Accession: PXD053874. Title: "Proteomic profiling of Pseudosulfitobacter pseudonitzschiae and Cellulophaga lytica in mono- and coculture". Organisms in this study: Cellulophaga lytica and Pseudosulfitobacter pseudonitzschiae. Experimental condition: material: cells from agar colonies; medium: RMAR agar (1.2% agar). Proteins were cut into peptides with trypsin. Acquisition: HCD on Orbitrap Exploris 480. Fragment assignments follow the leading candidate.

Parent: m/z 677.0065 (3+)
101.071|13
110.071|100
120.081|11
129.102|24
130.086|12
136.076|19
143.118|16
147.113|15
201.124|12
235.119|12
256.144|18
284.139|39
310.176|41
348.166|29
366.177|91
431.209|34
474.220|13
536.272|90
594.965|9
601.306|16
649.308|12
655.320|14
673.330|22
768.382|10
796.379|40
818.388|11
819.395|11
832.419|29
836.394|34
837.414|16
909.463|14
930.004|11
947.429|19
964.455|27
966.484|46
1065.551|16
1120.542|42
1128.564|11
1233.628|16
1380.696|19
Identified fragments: y(1) 147.11, y(2) 310.18, y(4) 536.27, y(5) 673.33, y(6) 836.39, y(7) 964.46, y(9) 1120.54, y(10) 1233.63, y(11) 1380.70, y(13)++ 832.42, b(3) 366.18, b(5) 649.31, b(6) 796.38, b(7) 909.46, b(8) 966.48, b(9) 1065.55, y(1)-H2O 129.10, y(1)-NH3 130.09, y(5)-H2O 655.32, y(6)-H2O 818.39, y(7)-NH3 947.43, y(7)-NH3++ 474.22, b(3)-H2O 348.17, a(2) 201.12, a(6) 768.38, int. HP 235.12, int. PW-CO 256.14, int. PW 284.14, int. PWF 431.21, imm(Q) 101.07, imm(H) 110.07, imm(F) 120.08, imm(Y) 136.08, y(6)-H2O isotope 819.40
Likeliest peptide: DIHPWFIGVQYHPEYK
Match confidence: high, 99%
PTMs: none; Elemental formula: C99H133N23O24; Calculated monoisotopic mass: 2027.9894 Da; Precursor error: +4.1 ppm; Intensity explained: 92%; Cleavages seen: 11 of 15; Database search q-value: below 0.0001; Source protein: CTP synthase (pyrG, F0RH17); Residues: 502-517; Organism: Cellulophaga lytica; Measured neutral mass: 2027.998 Da; Order not fixed by the main ion series: D1-H3, P4-W5, P13-E14